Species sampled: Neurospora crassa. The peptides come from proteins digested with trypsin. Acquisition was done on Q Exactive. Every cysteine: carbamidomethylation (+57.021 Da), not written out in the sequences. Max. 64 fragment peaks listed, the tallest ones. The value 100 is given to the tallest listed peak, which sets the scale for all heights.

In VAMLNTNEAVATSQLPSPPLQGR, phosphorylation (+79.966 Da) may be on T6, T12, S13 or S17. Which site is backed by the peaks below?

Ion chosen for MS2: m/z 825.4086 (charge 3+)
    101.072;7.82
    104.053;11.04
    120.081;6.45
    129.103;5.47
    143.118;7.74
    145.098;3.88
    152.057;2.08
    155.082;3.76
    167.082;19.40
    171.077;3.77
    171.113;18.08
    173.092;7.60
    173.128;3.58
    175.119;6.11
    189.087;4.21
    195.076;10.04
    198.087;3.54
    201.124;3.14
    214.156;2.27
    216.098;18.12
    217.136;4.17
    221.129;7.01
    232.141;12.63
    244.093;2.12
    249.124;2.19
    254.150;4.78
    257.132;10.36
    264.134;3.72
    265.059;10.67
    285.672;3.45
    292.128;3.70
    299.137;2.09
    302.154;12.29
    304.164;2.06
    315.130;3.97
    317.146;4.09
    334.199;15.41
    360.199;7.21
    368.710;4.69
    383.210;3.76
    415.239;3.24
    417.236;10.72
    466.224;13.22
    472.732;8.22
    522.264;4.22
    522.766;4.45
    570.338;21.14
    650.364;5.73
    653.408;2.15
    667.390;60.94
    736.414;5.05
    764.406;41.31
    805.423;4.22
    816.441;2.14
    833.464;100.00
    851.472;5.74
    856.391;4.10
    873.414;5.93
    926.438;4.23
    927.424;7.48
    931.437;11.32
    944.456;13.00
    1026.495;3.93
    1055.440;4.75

Answer: S17 (VAMLNTNEAVATSQLPS[Phospho]PPLQGR). The modification must be on S17, not on S13, to fit y8 2+ at 466.224, y9 2+ at 522.766 and y8 at 931.437. The observation of y8 2+ at 466.224, y9 2+ at 522.766 and y8 at 931.437 is consistent with S17 and inconsistent with T12. Putting the modification on S17 matches y8 2+ at 466.224, y8 at 931.437 and b9 at 944.456; putting it on T6 does not.

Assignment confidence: 0.99
Peak identities:
  101.072 Imm-Q
  104.053 Imm-M
  143.118 a2
  145.098 int. AT-CO
  155.082 int. AT-H2O
  171.077 int. TS-H2O
  171.113 b2
  173.092 int. AT
  175.119 y1
  189.087 int. TS
  198.087 int. NT-H2O
  216.098 int. NT
  232.141 y2
  244.093 int. NE
  265.059 int. PS[Phospho]
  285.672 y5 2+
  299.137 int. TSQ-H2O
  302.154 b3
  315.130 int. NEA
  317.146 int. TSQ
  334.199 y6 2+
  360.199 y3
  368.710 y7-H3PO4 2+
  415.239 b4
  417.236 y8-H3PO4 2+
  466.224 y8 2+
  522.766 y9 2+
  570.338 y5
  650.364 y6-NH3
  667.390 y6
  736.414 y7-H3PO4
  833.464 y8-H3PO4
  856.391 b8-NH3
  873.414 b8
  926.438 b9-H2O
  927.424 b9-NH3
  931.437 y8
  944.456 b9
  1026.495 b10-NH3